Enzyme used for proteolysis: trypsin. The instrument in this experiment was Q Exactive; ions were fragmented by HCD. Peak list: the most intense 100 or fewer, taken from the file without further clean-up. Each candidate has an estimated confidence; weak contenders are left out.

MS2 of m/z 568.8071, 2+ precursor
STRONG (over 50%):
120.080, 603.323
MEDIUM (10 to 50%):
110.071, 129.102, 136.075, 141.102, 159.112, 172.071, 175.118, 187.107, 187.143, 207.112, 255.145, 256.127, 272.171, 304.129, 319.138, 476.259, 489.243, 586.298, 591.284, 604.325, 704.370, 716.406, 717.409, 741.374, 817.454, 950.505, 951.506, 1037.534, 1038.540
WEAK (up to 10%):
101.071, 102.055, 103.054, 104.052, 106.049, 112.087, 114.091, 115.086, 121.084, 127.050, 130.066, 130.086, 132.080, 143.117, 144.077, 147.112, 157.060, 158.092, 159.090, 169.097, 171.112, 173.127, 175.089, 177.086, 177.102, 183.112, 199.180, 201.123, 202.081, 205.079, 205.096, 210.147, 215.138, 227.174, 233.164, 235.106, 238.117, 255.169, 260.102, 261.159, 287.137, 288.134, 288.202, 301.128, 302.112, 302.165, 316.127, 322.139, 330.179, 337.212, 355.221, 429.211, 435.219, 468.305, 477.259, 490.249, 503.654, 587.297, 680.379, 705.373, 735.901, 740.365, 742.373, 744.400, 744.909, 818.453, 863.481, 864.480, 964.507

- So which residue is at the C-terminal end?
  Arginine, i.e. R.

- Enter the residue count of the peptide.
  Residue count: 9.

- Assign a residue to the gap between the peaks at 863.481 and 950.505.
  The gap is 87.024, which matches serine (S), residue mass 87.032.

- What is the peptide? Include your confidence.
  VSSFLPW[Dioxidation]IR
Chance of being right: 0.90
Other candidates: none found

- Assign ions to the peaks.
  112.087 = immonium R-NH3, 120.080 = immonium F, 121.084 = immonium F isotope, 158.092 = y1-NH3, 159.090 = immonium W, 159.112 = a2, 169.097 = b2-H2O, 175.118 = y1, 187.107 = b2, 207.112 = int. SF-CO, 233.164 = int. FL-CO, 235.106 = int. SF, 256.127 = b3-H2O, 261.159 = int. FL, 288.134 = int. PW[Dioxidation]-CO, 288.202 = y2, 302.165 = y4^2, 304.129 = int. SSF-H2O, 316.127 = int. PW[Dioxidation], 322.139 = int. SSF, 429.211 = int. LPW[Dioxidation], 435.219 = int. SSFL, 489.243 = y3-NH3, 490.249 = y3-NH3 isotope, 586.298 = y4-NH3, 587.297 = y4-NH3 isotope, 603.323 = y4, 604.325 = y4 isotope, 716.406 = y5, 717.409 = y5 isotope, 863.481 = y6, 864.480 = y6 isotope, 950.505 = y7, 951.506 = y7 isotope, 1037.534 = y8, 1038.540 = y8 isotope

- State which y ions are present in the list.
  y1, y2, y4, y5, y6, y7 and y8.

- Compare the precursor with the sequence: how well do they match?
  Calc. m/z 568.8086, error -2.6 ppm.

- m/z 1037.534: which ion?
  mz=1037.534; ion=y8; description=the last 8 residues (SSFLPWIR), charge 1+